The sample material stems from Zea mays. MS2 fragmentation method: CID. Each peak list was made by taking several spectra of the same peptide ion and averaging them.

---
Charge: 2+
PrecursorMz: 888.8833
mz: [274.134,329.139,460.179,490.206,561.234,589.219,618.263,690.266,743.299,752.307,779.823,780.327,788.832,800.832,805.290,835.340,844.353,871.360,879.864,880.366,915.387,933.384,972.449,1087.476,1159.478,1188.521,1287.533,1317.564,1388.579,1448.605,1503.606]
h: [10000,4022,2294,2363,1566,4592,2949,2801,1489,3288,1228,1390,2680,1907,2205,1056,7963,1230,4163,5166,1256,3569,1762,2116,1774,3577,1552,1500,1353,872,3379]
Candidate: AEQMETDKPEGATDPSA
ID confidence: 0.99
Chemical formula: C71H113N19O32S
Monoisotopic mass: 1775.7520 Da
Matched intensity: 95%
Bonds covered: 12 of 16
Marked peaks:
y(3)+: 274.134
y(5)+: 490.206
y(7)+: 618.263
y(9)+: 844.353
y(10)+: 972.449
y(11)+: 1087.476
y(12)+: 1188.521
y(13)+: 1317.564
y(14)+: 1448.605
y(15)++: 788.832
b(3)+: 329.139
b(4)+: 460.179
b(5)+: 589.219
b(6)+: 690.266
b(7)+: 805.290
b(8)+: 933.384
b(10)+: 1159.478
b(12)+: 1287.533
b(13)+: 1388.579
b(14)+: 1503.606
b(14)++: 752.307
b(15)++: 800.832
y(15)-H2O++: 779.823
b(14)-H2O++: 743.299
b(16)-H2O++: 835.340
prec-H2O++: 879.864
y(15)-H2O++ iso1: 780.327
prec-H2O++ iso1: 880.366